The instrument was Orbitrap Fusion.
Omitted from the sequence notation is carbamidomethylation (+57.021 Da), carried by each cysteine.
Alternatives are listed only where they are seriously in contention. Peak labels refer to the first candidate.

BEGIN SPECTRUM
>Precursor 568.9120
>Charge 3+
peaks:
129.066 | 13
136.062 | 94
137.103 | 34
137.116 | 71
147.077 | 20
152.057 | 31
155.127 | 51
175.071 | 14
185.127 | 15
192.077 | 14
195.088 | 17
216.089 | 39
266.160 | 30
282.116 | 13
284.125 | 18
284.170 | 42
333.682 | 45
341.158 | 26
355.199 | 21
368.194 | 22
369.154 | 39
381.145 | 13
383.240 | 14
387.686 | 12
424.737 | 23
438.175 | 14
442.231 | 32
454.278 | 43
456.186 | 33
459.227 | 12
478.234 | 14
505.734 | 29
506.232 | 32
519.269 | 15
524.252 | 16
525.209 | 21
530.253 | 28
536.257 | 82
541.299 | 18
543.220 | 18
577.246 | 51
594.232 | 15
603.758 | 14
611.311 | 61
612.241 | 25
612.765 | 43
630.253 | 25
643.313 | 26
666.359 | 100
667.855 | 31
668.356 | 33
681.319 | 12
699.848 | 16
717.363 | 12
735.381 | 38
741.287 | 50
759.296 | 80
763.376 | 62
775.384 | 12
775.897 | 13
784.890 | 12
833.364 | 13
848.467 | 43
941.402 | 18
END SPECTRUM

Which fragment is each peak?
137.116 y1-H2O
147.077 a2
155.127 y1
175.071 b2
195.088 int(GH)
266.160 y2-H2O
284.125 int(PDA)
284.170 y2
333.682 y6 2+
341.158 a4
368.194 y7-H3PO4 2+
369.154 b4
383.240 y3
424.737 y8-H3PO4 2+
438.175 b5-H2O
454.278 y4
456.186 b5
525.209 b6-H2O
536.257 prec-H3PO4 3+
543.220 b6
577.246 b12-H3PO4 2+
612.241 b7-H2O
612.765 b13-H3PO4 2+
630.253 b7
666.359 y6
735.381 y7-H3PO4
741.287 b8-H2O
759.296 b8
833.364 y7
848.467 y8-H3PO4
941.402 b10-H3PO4

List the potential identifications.
1) SSGHSSSELS[+79.9663]PDAVEK[+8.0142], 0.99

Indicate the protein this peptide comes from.
Serine/arginine repetitive matrix protein 2 (SRRM2, Q9UQ35), residues 1378 to 1393.

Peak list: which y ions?
y1, y2, y3, y4, y6 and y7.